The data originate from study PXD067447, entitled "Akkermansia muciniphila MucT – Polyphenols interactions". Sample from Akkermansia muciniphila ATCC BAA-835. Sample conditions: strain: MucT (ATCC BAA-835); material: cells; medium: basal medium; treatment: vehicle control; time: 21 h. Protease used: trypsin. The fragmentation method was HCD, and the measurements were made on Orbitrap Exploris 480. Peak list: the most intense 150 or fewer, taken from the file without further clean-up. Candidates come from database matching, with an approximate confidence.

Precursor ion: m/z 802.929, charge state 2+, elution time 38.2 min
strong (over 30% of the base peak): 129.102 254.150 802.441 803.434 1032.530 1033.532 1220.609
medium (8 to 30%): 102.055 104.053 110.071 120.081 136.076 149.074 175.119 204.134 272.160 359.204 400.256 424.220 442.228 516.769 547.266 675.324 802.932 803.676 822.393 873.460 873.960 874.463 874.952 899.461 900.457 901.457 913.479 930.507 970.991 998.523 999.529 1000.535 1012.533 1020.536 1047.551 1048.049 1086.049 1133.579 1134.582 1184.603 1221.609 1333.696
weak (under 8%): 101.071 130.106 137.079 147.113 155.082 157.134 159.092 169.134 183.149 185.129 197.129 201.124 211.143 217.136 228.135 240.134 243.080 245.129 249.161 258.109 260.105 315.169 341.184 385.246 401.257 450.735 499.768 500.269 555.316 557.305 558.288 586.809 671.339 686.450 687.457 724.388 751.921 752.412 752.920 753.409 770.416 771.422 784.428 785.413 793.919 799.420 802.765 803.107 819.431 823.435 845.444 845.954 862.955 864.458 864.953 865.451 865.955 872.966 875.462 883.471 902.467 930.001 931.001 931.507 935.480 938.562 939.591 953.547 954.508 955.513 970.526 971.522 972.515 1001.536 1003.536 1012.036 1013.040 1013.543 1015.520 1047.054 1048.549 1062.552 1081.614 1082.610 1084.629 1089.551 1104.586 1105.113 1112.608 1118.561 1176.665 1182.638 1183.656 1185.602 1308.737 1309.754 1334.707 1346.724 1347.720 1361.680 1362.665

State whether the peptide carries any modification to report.
None to report.

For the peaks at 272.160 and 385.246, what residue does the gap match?
The gap amounts to 113.086; the matching residue is leucine or isoleucine (L/I) at residue mass 113.084.

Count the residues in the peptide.
15 residues in total.

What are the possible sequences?
GTILSTPLFQGMPSR
Est. probability: 0.99

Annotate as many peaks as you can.
175.119 -> y1, 359.204 -> y3, 547.266 -> y5, 675.324 -> y6, 822.393 -> y7, 935.480 -> y8, 1032.530 -> y9, 516.769 -> y9^2, 1133.579 -> y10, 1220.609 -> y11, 1333.696 -> y12, 272.160 -> b3, 385.246 -> b4, 558.288 -> y10-H2O^2, 254.150 -> b3-H2O, 555.316 -> b6-H2O, 793.919 -> precursor-H2O^2, 802.932 -> precursor^2, 101.071 -> immonium Q, 104.053 -> immonium M, 120.081 -> immonium F, 1033.532 -> y9 M+1, 1134.582 -> y10 M+1, 1221.609 -> y11 M+1, 1334.707 -> y12 M+1

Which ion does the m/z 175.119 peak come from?
m/z 175.119 is assigned as y1, that is, the last residue (R), charge 1+.

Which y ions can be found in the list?
y1, y3, y5, y6, y7, y8, y9, y10, y11 and y12.